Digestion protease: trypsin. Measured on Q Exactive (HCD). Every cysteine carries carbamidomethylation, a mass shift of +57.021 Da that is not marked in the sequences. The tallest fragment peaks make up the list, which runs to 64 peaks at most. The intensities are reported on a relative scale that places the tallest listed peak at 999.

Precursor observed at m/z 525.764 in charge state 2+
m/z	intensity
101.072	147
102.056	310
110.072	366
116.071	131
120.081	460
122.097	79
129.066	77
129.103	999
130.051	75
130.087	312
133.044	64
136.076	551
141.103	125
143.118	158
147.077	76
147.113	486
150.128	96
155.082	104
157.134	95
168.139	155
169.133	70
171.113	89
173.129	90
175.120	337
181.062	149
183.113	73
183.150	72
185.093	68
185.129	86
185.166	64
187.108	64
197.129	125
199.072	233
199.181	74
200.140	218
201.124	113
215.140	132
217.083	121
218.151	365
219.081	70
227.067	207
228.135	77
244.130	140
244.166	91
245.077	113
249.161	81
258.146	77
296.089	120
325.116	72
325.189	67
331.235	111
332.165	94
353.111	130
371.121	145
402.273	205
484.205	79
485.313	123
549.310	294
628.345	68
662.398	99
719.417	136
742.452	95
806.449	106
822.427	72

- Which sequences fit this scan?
  EDSGLM[+15.9949]ALAK (very strong)

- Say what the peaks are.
  102.056: a(1) | 129.103: y(1)-18 | 130.087: y(1)-17 | 147.113: y(1) | 200.140: y(2)-18 | 201.124: y(2)-17 | 217.083: a(2) | 218.151: y(2) | 227.067: b(2)-18 | 245.077: b(2) | 258.146: internal SGL | 331.235: y(3) | 332.165: internal LM[+15.9949]A | 371.121: b(4)-18 | 402.273: y(4) | 484.205: b(5)-18 | 485.313: y(5)-64 | 549.310: y(5) | 662.398: y(6) | 719.417: y(7) | 742.452: y(8)-64 | 806.449: y(8)

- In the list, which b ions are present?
  b2.

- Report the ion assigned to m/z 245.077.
  At m/z 245.077: b(2), corresponding to the first 2 residues (ED), charge 1+.

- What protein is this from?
  EF-hand domain-containing protein D1 (EFHD1, Q9BUP0), residues 165 to 174.

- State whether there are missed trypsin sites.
  Missed sites: 0.